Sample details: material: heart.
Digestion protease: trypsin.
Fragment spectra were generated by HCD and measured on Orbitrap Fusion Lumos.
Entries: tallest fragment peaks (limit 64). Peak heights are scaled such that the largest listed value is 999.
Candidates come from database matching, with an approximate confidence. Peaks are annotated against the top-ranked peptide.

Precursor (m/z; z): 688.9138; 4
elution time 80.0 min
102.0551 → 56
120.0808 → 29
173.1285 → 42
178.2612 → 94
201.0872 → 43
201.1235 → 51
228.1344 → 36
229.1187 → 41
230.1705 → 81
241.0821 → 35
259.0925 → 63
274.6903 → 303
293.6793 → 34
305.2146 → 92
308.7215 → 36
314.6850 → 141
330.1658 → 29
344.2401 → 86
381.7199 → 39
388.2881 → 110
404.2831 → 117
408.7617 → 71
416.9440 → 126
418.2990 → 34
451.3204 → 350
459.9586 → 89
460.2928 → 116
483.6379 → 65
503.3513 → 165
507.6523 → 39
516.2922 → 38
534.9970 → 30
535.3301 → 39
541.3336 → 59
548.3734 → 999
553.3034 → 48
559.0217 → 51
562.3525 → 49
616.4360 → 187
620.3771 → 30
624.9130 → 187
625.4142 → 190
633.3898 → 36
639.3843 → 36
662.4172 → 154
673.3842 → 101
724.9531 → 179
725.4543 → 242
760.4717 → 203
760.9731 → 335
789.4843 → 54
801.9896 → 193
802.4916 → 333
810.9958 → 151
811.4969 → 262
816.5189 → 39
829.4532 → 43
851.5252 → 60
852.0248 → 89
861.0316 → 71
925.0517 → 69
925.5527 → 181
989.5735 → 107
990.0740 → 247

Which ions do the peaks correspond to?
- immonium E, 102.0551
- internal TV-28, 173.1285
- internal AE, 201.0872
- internal TV, 201.1235
- internal LN, 228.1344
- internal VE, 229.1187
- internal EE-18, 241.0821
- internal EE, 259.0925
- y2^2+, 274.6903
- intact tag, 305.2146
- internal TVE, 330.1658
- b1, 404.2831
- y1, 451.3204
- b2, 503.3513
- y2, 548.3734
- internal EK(tmtpro), 562.3525
- b3, 616.4360
- b6^2+, 624.9130
- b6^2+ isotope, 625.4142
- internal AEK(tmtpro), 633.3898
- y3, 662.4172
- b8^2+, 724.9531
- b8^2+ isotope, 725.4543
- b9^2+, 760.4717
- b9^2+ isotope, 760.9731
- b10-18^2+, 801.9896
- b10-18^2+ isotope, 802.4916
- b10^2+, 810.9958
- b10^2+ isotope, 811.4969
- b5, 816.5189
- b11-18^2+, 851.5252
- b11-17^2+, 852.0248
- b12^2+, 925.0517
- b13^2+, 989.5735
- b13^2+ isotope, 990.0740

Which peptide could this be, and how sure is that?
(tmtpro)-VVIAEK(tmtpro)EAATVEELNPK(tmtpro) 0.99

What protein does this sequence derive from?
Nucleosome assembly protein 1-like 4 (Nap1l4, Q78ZA7), residues 141 to 157.